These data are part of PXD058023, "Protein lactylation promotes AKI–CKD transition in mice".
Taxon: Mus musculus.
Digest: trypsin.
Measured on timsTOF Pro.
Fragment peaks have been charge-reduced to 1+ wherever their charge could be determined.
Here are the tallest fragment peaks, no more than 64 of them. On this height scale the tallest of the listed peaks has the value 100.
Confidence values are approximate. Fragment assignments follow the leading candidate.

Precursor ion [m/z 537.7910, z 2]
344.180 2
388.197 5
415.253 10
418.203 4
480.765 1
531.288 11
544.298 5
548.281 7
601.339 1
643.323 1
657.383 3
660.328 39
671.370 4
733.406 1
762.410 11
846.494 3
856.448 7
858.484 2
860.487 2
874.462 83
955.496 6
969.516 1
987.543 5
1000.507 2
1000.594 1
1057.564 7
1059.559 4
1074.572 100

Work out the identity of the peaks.
* 418.20 = y3
* 531.29 = y4
* 660.33 = y5
* 874.46 = y6
* 987.54 = y7
* 415.25 = b3
* 544.30 = b4
* 657.38 = b5
* 856.45 = y6-H2O
* 1074.57 = precursor
* 344.18 = K(hib)E internal

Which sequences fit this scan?
SIK(hib)ELNER (high, 90%)

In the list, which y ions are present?
y3, y4, y5, y6 and y7.

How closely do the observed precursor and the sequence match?
Calculated m/z: 537.7931; error: -3.9 ppm.

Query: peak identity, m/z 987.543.
That peak, m/z 987.543, is y7: the last 7 residues (IKELNER), charge 1+.

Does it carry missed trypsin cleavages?
Missed sites: 0.